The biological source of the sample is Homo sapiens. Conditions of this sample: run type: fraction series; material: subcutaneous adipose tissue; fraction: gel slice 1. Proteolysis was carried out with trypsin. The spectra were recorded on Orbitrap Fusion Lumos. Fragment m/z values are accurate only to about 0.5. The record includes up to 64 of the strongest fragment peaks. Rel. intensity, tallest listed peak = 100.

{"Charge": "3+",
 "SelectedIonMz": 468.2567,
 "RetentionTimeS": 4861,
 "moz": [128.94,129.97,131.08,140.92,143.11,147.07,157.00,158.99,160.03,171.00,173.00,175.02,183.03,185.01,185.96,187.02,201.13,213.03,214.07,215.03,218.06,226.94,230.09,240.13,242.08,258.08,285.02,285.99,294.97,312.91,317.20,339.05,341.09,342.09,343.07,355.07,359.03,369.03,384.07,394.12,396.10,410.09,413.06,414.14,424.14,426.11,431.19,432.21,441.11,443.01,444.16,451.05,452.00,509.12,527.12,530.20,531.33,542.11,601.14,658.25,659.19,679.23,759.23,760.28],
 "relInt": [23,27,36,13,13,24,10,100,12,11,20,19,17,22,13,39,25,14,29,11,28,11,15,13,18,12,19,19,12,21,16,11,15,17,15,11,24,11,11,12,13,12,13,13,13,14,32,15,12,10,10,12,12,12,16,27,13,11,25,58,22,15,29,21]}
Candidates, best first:
1. DAVSTGLTGAVNVAK	0.50
2. DAVTTGVTGAVNVAK	0.40
The fragments do not clearly separate these candidates.
Observed mass: 1401.748 Da
Fragment ions, taking the likeliest candidate: 158.99 a2; 658.25 y7; 187.02 b2; 431.19 y4; 759.23 y8; 218.06 y2; 530.20 y5; 129.97 y1-NH3; 147.07 y1; 128.94 y1-H2O; 659.19 y7 M+1; 285.99 b3; 317.20 y3; 414.14 y4-NH3; 531.33 y5 M+1; 355.07 b4-H2O